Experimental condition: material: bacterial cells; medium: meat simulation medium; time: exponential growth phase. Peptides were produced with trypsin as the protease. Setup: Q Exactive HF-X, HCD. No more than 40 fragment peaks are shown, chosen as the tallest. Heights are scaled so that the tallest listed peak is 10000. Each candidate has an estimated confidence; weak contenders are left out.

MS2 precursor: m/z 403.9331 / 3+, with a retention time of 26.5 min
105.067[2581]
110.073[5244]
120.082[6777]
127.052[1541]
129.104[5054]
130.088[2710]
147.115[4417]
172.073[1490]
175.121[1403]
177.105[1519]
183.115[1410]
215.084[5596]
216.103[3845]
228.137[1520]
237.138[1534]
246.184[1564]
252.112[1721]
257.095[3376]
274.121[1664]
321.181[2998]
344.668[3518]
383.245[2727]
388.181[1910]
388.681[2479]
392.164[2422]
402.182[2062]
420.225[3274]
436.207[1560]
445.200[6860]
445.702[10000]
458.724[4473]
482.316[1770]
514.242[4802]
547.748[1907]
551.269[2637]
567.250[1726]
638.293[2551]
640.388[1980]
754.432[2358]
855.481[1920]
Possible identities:
  KKGLVIQQAPK - 60%
  other - 40%
Measured neutral mass: 1208.777 Da
Fragment ions: b2(2+) at 129.10, y1 at 147.12, y1-NH3 at 130.09